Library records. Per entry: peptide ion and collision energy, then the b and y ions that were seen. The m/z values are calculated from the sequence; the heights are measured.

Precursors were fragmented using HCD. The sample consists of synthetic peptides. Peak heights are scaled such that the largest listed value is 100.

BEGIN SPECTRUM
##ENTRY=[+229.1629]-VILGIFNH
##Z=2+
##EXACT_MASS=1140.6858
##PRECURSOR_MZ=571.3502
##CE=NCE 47
# mz	Intensity	label
156.077	93	y1
270.120	12	y2
329.239	100	b1
417.188	2	y3
442.323	70	b2
555.407	34	b3
612.428	87	b4
725.512	11	b5
END SPECTRUM

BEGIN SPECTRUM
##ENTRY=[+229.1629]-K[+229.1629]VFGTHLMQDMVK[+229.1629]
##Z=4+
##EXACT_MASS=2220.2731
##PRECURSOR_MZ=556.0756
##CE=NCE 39
# mz	Intensity	label
294.218	6	b1^2
343.752	11	b2^2
376.276	80	y1
376.903	12	b6^3
414.597	2	b7^3
417.286	14	b3^2
445.797	41	b4^2
475.344	43	y2
496.321	100	b5^2
539.306	4	b10^3
564.850	65	b6^2
587.428	8	b1
606.385	27	y3
621.392	8	b7^2
686.497	4	b2
686.912	2	b8^2
721.412	24	y4
808.455	3	b10^2
833.565	2	b3
849.470	10	y5
890.586	7	b4
980.511	5	y6
991.634	16	b5
1093.595	2	y7
1128.693	1	b6
END SPECTRUM

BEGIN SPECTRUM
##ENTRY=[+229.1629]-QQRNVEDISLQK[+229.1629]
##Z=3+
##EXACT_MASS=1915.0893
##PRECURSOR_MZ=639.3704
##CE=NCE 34
# mz	Intensity	label
252.671	2	y2^2
309.213	2	y3^2
321.698	5	b3^2
358.229	3	b1
376.276	18	y1
378.719	4	b4^2
428.254	3	b5^2
486.287	2	b2
492.775	12	b6^2
504.334	22	y2
550.288	100	b7^2
606.830	12	b8^2
617.418	11	y3
650.346	19	b9^2
704.450	21	y4
706.888	7	b10^2
715.912	1	y10^2
770.918	6	b11^2
779.941	6	y11^2
817.534	23	y5
932.561	4	y6
984.542	1	b6
1061.604	1	y7
1099.569	4	b7
END SPECTRUM

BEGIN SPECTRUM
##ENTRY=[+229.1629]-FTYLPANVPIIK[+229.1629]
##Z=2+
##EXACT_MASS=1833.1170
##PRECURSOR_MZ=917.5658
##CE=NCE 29
# mz	Intensity	label
376.276	25	y1
377.239	13	b1
478.286	14	b2
489.360	14	y2
540.853	1	y8^2
641.350	36	b3
699.497	61	y4
754.434	100	b4
798.565	7	y5
912.608	6	y6
922.524	4	b6
983.645	4	y7
1036.567	13	b7
1080.698	89	y8
1135.635	32	b8
1193.782	10	y9
1345.772	6	b10
1356.845	6	y10
1457.893	7	y11
1458.856	9	b11
END SPECTRUM

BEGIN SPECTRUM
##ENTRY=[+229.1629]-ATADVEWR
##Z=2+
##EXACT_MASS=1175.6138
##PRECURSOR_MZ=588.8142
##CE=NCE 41
# mz	Intensity	label
175.119	31	y1
301.207	13	b1
361.198	57	y2
402.255	8	b2
473.292	8	b3
490.241	3	y3
588.319	100	b4
589.309	61	y4
687.387	22	b5
704.336	3	y5
775.373	4	y6
816.430	29	b6
876.421	7	y7
END SPECTRUM

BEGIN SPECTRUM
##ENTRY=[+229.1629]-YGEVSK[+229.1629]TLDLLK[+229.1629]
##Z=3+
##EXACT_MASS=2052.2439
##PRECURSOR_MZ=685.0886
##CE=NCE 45
# mz	Intensity	label
376.276	100	y1
393.234	40	b1
450.255	25	b2
489.360	42	y2
561.832	12	b6^2
579.298	94	b3
602.444	61	y3
612.355	10	b7^2
644.934	2	y7^2
668.897	6	b8^2
678.366	37	b4
688.450	6	y8^2
717.471	23	y4
726.411	74	b9^2
737.984	3	y9^2
765.398	21	b5
782.953	6	b10^2
830.555	13	y5
831.016	4	y11^2
839.495	2	b11^2
931.603	14	y6
1122.656	2	b6
1336.788	1	b8
1375.892	1	y8
1451.815	3	b9
END SPECTRUM

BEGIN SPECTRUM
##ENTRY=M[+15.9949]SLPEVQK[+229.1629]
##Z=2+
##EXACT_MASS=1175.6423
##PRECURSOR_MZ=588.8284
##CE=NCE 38
# mz	Intensity	label
235.075	64	b2
348.159	43	b3
376.276	34	y1
415.253	26	y5^2
471.795	2	y6^2
504.334	40	y2
603.403	37	y3
732.445	14	y4
829.498	100	y5
942.582	2	y6
END SPECTRUM